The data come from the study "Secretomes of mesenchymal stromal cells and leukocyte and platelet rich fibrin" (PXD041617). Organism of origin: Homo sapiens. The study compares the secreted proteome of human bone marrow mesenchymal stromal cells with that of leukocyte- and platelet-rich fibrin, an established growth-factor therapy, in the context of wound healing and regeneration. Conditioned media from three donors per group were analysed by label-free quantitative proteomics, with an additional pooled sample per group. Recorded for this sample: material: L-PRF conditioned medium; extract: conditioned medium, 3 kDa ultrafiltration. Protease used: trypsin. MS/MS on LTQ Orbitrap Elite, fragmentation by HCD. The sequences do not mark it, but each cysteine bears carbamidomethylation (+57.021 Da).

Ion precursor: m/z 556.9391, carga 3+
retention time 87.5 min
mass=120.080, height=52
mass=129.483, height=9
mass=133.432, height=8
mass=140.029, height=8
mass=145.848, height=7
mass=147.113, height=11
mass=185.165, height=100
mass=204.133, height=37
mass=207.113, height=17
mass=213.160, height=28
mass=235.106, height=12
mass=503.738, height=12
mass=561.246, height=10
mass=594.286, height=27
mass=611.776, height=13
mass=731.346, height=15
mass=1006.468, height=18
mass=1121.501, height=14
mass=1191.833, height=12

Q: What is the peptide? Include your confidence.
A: LVFSTDAGFHFAGDGK - very high

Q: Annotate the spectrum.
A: y_1 +K = 147.113 | y_2 +G = 204.133 | y_6 = 594.286 | y_7 +H = 731.346 | y_10 +AGF = 1006.468 | y_10²⁺ = 503.738 | y_11 +D = 1121.501 | y_11²⁺ = 561.246 | y_12²⁺ +T = 611.776 | b_2 +LV = 213.160 | a_2 = 185.165 | FS-CO internal = 207.113 | FS internal = 235.106 | imm(F) = 120.080

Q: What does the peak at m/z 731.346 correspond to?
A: The peak at m/z 731.346 is the ion y_7, which here means the last 7 residues (HFAGDGK), charge 1+.

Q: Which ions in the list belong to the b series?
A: b2.

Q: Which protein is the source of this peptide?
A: Integrin beta-1 (ITGB1, P05556), residues 274 to 289.

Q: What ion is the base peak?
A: Peak at m/z 185.165, assigned a_2: the first 2 residues (LV), charge 1+, minus CO.